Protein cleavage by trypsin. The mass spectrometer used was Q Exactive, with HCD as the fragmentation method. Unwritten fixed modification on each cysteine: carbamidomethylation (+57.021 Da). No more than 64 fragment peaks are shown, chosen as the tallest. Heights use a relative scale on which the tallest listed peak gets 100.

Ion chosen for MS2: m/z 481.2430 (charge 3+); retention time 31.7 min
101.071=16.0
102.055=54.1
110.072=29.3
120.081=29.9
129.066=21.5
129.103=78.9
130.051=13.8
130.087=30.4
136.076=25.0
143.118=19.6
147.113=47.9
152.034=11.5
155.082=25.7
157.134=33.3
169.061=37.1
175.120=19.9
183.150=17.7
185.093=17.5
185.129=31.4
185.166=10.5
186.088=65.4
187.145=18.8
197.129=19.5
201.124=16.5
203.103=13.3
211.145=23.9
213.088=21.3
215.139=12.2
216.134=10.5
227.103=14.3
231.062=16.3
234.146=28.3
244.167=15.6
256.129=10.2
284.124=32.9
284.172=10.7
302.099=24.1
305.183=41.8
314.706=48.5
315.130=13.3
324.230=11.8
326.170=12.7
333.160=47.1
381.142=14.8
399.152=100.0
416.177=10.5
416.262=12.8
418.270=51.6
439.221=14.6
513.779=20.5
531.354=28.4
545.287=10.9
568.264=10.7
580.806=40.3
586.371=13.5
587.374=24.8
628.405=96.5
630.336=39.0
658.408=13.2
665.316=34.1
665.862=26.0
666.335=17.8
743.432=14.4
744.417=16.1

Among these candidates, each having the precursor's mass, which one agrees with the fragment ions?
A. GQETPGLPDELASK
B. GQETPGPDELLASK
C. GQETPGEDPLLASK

Final answer: C, GQETPGEDPLLASK.

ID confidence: 0.99
Interpreted peaks: 399.152 b4-NH3, 628.405 y6, 129.103 y1-H2O, 186.088 b2, 102.055 immonium E, 418.270 y4, 314.706 y6^2, 147.113 y1, 305.183 y3, 169.061 b2-NH3, 284.124 int. PGE, 130.087 y1-NH3, 531.354 y5, 234.146 y2, 302.099 int. GED, 513.779 y10^2, 201.124 y4-NH3^2, 101.071 immonium Q, 743.432 y7, 315.130 b3, 326.170 int. DPL, 324.230 int. PLL, 216.134 y2-H2O, 416.177 b4, 256.129 int. TPG